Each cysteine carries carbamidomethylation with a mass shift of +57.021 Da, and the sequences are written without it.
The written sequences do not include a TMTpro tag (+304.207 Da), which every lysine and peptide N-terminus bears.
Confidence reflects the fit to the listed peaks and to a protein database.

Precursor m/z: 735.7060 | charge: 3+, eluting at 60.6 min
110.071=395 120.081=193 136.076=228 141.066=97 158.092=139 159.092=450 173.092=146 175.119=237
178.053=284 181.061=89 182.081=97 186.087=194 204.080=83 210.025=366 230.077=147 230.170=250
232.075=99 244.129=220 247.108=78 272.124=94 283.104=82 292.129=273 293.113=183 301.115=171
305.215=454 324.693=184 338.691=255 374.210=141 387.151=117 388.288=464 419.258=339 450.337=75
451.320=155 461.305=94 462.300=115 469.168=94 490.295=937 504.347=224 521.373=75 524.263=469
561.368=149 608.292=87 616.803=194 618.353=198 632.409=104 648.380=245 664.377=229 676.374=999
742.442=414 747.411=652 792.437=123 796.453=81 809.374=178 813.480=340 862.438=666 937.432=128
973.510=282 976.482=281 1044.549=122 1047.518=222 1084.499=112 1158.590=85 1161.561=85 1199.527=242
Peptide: NAWADNANACAKQY, probability 0.99
Calculated monoisotopic mass: 2204.0930 Da
Precursor mass error: +1.4 ppm
Intensity explained: 61%
Bonds covered: 12 of 13
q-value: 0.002
Taxon: Mus musculus
Precursor neutral mass: 2204.096 Da
Marked peaks: 676.37 = b3, 490.30 = b2, 862.44 = b5, 747.41 = b4, 305.22 = cleaved tag, 159.09 = imm. W, 742.44 = y3, 813.48 = y4, 419.26 = b1, 973.51 = y5, 976.48 = b6, 292.13 = y2-H2O, 648.38 = a3, 664.38 = internal-CAK, 136.08 = imm. Y, 504.35 = internal-AK, 1047.52 = b7, 186.09 = internal-NA, 293.11 = y2-NH3, 301.12 = internal-ADN, 561.37 = internal-KQ, 230.08 = internal-DN, 158.09 = internal-NA-CO, 792.44 = internal-CAKQ, 1044.55 = y6, 462.30 = a2, 632.41 = internal-AKQ, 232.08 = internal-AC, 182.08 = y1, 1161.56 = b8, 1158.59 = y7, 204.08 = internal-AC-CO, 796.45 = y4-NH3

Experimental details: Species in the dataset: Acyrthosiphon pisum and Mus musculus. Sample details: material: tissue membrane protein fraction (pooled TMT mix of six tissues); tmt channels: kidney, heart, brain, liver, brown adipose tissue, white adipose tissue (2 replicates each), tissue mixture; extract: SDC-ACE enriched de-palmitoylated peptides; method: TMTpro labelling, high pH RP fractionation, Orbitrap Exploris 480, HCD; fraction: high pH fraction 05. The proteins were cleaved with trypsin. Fragment ions were generated by HCD.